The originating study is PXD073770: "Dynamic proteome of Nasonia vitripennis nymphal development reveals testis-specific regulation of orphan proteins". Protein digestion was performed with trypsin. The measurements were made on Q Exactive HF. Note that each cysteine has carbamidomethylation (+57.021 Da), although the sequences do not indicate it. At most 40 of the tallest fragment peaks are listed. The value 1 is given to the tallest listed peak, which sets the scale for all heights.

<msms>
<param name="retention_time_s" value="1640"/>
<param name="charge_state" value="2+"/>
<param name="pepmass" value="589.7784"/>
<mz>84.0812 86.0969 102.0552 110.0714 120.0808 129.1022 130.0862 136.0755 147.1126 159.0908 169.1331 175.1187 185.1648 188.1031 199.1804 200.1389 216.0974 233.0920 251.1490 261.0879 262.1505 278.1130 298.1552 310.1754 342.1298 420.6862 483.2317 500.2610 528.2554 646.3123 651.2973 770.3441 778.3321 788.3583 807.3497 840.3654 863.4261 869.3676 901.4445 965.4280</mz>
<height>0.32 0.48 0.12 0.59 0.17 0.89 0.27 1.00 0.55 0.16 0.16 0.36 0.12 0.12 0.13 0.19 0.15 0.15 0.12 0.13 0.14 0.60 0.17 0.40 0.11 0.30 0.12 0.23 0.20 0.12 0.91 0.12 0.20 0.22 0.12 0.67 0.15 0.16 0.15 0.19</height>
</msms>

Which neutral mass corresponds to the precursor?
It is 1177.542 Da, since (m/z − 1.00728) × 2 gives that value.

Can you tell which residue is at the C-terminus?
Lysine, i.e. K.

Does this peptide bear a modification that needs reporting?
None to report.

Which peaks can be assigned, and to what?
y1 = 147.1126 | y2 = 310.1754 | y5 = 651.2973 | y6 = 788.3583 | y7 = 901.4445 | b2 = 278.1130 | b4 = 528.2554 | y1-H2O = 129.1022 | y1-NH3 = 130.0862 | y6-H2O = 770.3441 | b2-NH3 = 261.0879 | a4 = 500.2610 | internal-LH = 251.1490 | internal-PDE = 342.1298 | imm(K-NH3) = 84.0812 | imm(L/I) = 86.0969 | imm(E) = 102.0552 | imm(H) = 110.0714 | imm(Y) = 136.0755

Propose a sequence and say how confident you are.
YNLHPDEYK (99%)

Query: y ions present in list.
y1, y2, y5, y6 and y7.

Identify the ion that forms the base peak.
m/z 136.0755 represents imm(Y), namely the immonium ion of tyrosine.